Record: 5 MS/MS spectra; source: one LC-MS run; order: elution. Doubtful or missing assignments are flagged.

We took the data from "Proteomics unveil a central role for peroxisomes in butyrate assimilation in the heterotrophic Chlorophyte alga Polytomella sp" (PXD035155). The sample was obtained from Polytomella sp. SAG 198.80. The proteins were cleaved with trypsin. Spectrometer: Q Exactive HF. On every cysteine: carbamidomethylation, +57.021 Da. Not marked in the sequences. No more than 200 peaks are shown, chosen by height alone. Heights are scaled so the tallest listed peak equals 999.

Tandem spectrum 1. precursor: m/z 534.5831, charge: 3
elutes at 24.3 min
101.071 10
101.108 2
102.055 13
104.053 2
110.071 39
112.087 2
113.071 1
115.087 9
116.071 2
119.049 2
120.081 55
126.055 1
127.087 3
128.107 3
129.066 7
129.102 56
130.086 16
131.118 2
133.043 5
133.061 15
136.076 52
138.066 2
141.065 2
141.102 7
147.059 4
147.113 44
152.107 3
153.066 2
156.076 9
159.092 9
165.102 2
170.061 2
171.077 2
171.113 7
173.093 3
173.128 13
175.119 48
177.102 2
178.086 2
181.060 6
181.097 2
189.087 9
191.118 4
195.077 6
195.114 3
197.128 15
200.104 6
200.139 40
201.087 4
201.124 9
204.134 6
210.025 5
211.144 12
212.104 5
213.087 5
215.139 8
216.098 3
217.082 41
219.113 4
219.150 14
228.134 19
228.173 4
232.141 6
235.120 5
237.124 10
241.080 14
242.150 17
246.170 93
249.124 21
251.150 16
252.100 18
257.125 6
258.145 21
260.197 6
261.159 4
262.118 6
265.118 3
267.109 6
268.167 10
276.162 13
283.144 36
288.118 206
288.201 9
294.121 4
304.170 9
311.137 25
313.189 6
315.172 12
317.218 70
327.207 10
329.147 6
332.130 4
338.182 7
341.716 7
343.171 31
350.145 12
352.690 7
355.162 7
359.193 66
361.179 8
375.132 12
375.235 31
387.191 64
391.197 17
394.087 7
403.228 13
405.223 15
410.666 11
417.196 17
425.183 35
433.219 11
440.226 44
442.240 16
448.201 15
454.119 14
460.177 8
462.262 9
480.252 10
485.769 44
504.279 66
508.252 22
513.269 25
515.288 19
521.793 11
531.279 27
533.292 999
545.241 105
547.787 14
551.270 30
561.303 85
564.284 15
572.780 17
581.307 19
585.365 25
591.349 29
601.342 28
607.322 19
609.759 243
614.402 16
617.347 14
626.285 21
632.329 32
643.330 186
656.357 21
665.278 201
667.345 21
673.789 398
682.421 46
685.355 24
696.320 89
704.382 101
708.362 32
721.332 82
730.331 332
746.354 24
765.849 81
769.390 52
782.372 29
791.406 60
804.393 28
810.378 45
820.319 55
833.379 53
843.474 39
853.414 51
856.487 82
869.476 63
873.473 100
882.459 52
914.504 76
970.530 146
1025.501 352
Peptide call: no confident match
Precursor neutral mass: 1600.727 Da

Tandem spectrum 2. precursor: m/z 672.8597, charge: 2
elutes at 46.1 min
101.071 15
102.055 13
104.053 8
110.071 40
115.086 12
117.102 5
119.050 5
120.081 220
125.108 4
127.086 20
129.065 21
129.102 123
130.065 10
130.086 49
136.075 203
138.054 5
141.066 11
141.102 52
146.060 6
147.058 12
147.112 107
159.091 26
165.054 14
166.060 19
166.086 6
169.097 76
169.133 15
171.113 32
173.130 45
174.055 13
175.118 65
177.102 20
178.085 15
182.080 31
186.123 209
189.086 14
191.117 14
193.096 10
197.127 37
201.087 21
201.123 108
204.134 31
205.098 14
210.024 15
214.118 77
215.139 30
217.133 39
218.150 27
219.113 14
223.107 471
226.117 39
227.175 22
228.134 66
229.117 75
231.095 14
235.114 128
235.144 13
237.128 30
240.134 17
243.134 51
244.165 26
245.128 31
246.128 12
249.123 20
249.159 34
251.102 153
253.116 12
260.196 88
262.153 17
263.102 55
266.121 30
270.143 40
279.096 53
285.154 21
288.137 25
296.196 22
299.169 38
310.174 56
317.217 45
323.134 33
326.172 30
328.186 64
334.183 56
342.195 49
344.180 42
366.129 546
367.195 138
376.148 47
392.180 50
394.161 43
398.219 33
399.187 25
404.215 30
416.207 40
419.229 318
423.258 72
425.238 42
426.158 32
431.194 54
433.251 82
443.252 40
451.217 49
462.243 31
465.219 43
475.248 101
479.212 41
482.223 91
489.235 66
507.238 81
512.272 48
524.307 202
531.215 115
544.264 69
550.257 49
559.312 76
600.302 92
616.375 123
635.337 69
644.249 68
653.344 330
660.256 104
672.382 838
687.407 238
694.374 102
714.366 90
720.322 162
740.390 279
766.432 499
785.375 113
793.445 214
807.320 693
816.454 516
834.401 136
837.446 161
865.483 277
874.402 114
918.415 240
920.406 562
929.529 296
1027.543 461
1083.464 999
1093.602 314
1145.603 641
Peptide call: SYDLVIETYLK selected as M+1 - confident
Precursor neutral mass: 1343.705 Da (M+1 peak)
Assigned peaks: 102.055 imm. E | 129.102 y1-H2O | 130.086 y1-NH3 | 136.075 imm. Y | 147.112 y1 | 223.107 a2 | 251.102 b2 | 260.196 y2 | 326.172 internal IET-H2O | 328.186 internal DLV | 344.180 internal IET | 366.129 b3 | 376.148 internal ETY-H2O | 392.180 internal YDL | 394.161 internal ETY | 423.258 y3 | 433.251 y7(2+) | 451.217 a4 | 479.212 b4 | 524.307 y4 | 635.337 y5-H2O | 653.344 y5 | 766.432 y6 | 1093.602 y9

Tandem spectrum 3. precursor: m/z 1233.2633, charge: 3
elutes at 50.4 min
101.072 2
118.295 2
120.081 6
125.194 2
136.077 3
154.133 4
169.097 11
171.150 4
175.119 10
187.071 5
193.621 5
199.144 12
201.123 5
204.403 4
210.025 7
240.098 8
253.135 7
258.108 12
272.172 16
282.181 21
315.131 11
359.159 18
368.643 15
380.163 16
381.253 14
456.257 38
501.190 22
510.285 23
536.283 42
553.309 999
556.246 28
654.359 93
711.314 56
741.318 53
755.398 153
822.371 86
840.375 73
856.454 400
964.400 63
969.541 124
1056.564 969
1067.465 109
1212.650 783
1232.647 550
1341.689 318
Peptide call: VVFSYDEFEQETPAIVEGGEQEGVSITTTPPSPR selected as M+2 - probable
Precursor neutral mass: 3696.768 Da (M+2 peak)
Assigned peaks: 101.072 imm. Q | 120.081 imm. F | 136.077 imm. Y | 169.097 internal PA | 171.150 a2 | 175.119 y1 | 187.071 internal EG | 199.144 b2 | 201.123 internal SI | 240.098 internal EQ-H2O | 258.108 internal EQ | 272.172 y2 | 282.181 internal PAI | 315.131 internal GEQ | 359.159 internal QET | 456.257 y4 | 536.283 y5-NH3 | 553.309 y5 | 654.359 y6 | 755.398 y7 | 822.371 b7-H2O | 840.375 b7 | 856.454 y8 | 969.541 y9 | 1056.564 y10 | 1212.650 y12 | 1341.689 y13

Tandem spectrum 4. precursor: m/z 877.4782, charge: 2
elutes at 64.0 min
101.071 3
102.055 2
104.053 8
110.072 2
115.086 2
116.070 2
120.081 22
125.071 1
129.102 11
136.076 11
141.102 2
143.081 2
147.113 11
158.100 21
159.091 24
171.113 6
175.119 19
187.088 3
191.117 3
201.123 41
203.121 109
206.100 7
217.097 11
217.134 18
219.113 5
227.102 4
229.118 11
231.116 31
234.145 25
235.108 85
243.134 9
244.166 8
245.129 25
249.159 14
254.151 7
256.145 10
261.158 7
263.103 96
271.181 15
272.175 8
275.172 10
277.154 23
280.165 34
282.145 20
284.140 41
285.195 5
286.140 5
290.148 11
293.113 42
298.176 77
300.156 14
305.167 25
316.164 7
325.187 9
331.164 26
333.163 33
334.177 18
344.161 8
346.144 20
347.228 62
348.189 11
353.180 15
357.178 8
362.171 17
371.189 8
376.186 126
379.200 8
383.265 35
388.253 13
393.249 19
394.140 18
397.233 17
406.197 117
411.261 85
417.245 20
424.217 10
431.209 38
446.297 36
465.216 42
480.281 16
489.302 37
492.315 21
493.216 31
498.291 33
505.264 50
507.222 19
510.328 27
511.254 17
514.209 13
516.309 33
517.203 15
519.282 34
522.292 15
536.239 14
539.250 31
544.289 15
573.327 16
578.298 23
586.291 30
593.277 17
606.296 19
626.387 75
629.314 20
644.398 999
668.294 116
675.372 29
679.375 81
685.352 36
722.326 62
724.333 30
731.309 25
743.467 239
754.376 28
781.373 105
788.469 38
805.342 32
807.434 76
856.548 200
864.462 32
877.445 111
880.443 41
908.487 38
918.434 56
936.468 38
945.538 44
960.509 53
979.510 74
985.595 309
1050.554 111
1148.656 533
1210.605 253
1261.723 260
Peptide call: MVN[Deamidated]FLYEIVPTVLSK - confident
Precursor neutral mass: 1752.942 Da
Assigned peaks: 102.055 imm. E | 104.053 imm. M | 120.081 imm. F | 129.102 y1-H2O | 136.076 imm. Y | 147.113 y1 | 201.123 internal TV | 203.121 a2 | 231.116 b2 | 234.145 y2 | 235.108 internal N[Deamidated]F-CO | 243.134 internal EI | 249.159 internal LY-CO | 261.158 internal FL | 263.103 internal N[Deamidated]F | 277.154 internal LY | 280.165 internal VPT-H2O | 293.113 internal YE | 298.176 internal VPT | 346.144 b3 | 347.228 y3 | 362.171 internal VN[Deamidated]F | 376.186 internal N[Deamidated]FL | 406.197 internal LYE | 411.261 internal IVPT | 446.297 y4 | 465.216 a4 | 493.216 b4 | 498.291 internal PTVLS | 505.264 internal YEIV | 519.282 internal LYEI | 539.250 internal N[Deamidated]FLY | 578.298 a5 | 606.296 b5 | 626.387 y6-H2O | 644.398 y6 | 743.467 y7 | 856.548 y8 | 985.595 y9 | 1148.656 y10

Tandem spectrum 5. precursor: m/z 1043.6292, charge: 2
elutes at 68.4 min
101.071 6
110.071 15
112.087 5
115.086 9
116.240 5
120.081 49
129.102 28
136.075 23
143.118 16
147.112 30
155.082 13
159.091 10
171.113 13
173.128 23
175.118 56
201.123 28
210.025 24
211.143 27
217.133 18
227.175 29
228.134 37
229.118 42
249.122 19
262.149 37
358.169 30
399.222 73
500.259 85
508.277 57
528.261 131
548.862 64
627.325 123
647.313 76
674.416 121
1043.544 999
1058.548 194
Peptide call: DLVAEVIAVVATTKPLIFGK selected as M+2 - likely
Precursor neutral mass: 2085.244 Da (M+2 peak)
Assigned peaks: 120.081 imm. F | 129.102 y1-H2O | 147.112 y1 | 201.123 a2 | 229.118 b2 | 399.222 b4 | 528.261 b5 | 627.325 b6 | 674.416 y6